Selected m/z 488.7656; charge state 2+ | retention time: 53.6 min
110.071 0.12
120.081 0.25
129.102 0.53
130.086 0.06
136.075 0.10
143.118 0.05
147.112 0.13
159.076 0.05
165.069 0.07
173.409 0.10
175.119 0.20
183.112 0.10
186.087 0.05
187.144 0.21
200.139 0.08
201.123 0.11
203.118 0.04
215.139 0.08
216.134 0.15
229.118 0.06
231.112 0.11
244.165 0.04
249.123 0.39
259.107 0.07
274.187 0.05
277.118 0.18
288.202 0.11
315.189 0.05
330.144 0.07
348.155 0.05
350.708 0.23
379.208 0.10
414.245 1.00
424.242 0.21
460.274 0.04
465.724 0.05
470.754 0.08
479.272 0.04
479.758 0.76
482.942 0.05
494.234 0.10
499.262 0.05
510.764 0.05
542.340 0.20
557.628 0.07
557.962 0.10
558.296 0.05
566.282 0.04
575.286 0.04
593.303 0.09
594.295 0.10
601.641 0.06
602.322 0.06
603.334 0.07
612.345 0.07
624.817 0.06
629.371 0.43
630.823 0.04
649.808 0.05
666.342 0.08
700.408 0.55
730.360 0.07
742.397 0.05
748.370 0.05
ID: EFASKPAAR
Estimated probability: 99%
PTMs: none
Molecular formula: C43H69N13O13
Calculated mass: 975.5138 Da
Mass error: +2.9 ppm
Share of listed intensity explained: 56%
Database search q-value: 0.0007
From protein: Splicing factor, proline- and glutamine-rich (SFPQ, P23246)
Position in protein: 417-425
Species: Homo sapiens
Precursor neutral mass: 975.517 Da
Fragment annotation:
414.245 y4
479.758 precursor-H2O++
700.408 y7
629.371 y6
249.123 a2
120.081 imm. F
350.708 y7++
424.242 y8++
175.119 y1
542.340 y5
277.118 b2
216.134 int(SK)
330.144 b3-H2O
259.107 b2-H2O
612.345 y6-NH3
315.189 y6++
348.155 b3
159.076 int(AS)

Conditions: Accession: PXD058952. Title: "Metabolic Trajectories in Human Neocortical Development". Material from Homo sapiens was analysed. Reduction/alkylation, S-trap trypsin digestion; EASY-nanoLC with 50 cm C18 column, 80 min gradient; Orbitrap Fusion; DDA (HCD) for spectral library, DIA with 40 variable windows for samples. Enzymatic digestion was performed using trypsin. Precursors were fragmented using HCD; instrument: Orbitrap Fusion.